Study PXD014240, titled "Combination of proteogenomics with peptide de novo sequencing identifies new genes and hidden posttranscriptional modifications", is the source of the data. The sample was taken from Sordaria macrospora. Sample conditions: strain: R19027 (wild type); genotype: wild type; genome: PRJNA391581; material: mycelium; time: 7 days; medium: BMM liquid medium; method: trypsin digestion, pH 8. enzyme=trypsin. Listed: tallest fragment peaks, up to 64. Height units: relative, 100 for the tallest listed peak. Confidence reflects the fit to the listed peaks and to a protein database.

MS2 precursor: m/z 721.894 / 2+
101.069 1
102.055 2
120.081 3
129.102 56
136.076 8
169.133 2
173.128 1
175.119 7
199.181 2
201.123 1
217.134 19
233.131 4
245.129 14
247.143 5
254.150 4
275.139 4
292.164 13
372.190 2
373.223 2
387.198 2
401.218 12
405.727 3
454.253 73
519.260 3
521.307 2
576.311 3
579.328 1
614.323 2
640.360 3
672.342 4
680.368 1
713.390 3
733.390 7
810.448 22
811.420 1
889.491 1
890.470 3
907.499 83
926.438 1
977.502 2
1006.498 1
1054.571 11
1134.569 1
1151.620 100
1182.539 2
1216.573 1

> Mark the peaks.
y(1)+ +R 175.119, y(3)+ +PD 387.198, y(5)+ +NL 614.323, y(6)+ +V 713.390, y(7)+ +P 810.448, y(7)++ 405.727, y(8)+ +P 907.499, y(8)++ 454.253, y(9)+ +F 1054.571, y(10)+ +P 1151.620, y(10)++ 576.311, y(11)++ +K 640.360, b(2)+ +YK 292.164, y(8)-H2O+ 889.491, y(8)-NH3+ 890.470, b(2)-NH3+ 275.139, b(3)-NH3+ 372.190, b(4)-NH3+ 519.260, internal-PF-CO 217.134, internal-PF 245.129, internal-KPF 373.223, internal-PPVNL 521.307, Imm-F 120.081, Imm-Y 136.076

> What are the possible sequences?
YKPFPPVNLPDR, 99%

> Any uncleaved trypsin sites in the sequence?
None were missed.

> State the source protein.
2-isopropylmalate synthase (SMACR_05453, A0A8S8ZLV2), residues 11 to 22.

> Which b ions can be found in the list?
b2.